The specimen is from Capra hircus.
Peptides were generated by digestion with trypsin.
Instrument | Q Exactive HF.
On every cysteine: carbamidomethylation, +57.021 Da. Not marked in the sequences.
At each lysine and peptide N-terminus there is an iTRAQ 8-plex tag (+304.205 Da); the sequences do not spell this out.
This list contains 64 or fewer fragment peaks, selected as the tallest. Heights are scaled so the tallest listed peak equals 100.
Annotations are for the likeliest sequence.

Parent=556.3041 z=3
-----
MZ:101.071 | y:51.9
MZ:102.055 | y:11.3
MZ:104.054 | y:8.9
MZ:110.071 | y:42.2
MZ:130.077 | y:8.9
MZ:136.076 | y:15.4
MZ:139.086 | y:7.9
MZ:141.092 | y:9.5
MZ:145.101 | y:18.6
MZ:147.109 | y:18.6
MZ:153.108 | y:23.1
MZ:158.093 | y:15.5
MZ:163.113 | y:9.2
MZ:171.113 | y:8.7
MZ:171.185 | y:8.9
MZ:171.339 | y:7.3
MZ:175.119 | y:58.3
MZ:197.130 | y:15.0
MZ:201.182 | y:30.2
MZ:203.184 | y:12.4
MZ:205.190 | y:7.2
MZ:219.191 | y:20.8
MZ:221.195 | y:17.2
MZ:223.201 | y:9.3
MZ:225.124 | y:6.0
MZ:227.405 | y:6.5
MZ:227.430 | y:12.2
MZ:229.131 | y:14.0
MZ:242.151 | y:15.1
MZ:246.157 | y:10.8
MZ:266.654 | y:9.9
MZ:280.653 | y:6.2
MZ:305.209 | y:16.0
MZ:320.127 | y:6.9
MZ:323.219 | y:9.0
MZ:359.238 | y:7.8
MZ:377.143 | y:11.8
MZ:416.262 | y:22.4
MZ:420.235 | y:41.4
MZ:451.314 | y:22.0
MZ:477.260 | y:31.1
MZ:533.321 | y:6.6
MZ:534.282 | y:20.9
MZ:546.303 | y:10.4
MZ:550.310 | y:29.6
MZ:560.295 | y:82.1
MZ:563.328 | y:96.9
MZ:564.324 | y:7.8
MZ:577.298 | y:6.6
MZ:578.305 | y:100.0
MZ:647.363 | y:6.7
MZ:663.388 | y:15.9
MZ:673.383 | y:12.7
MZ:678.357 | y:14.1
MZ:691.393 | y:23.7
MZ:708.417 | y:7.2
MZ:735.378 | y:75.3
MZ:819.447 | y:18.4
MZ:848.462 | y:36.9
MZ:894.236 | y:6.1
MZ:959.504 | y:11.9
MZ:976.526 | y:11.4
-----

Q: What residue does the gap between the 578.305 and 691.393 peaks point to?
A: Delta = 113.088; match: leucine or isoleucine (L/I) (residue mass 113.084).

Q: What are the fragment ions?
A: 101.07 = imm. Q | 158.09 = y1-NH3+ | 171.11 = internal-LG | 175.12 = y1+ | 229.13 = y2-NH3+ | 242.15 = internal-IQ | 246.16 = y2+ | 320.13 = internal-GDF | 359.24 = y3+ | 377.14 = internal-GDFG | 416.26 = y4+ | 420.24 = b1+ | 477.26 = b2+ | 546.30 = y5-NH3+ | 550.31 = p-H2O+++ | 560.30 = b3-H2O+ | 563.33 = y5+ | 578.31 = b3+ | 673.38 = b4-H2O+ | 678.36 = y6+ | 691.39 = b4+ | 735.38 = y7+ | 819.45 = b5+ | 848.46 = y8+ | 959.50 = y9-NH3+ | 976.53 = y9+

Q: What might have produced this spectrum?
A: DGTIQLGDFGIAR
Estimated confidence: very strong
Other candidates: -

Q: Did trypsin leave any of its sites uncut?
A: Zero.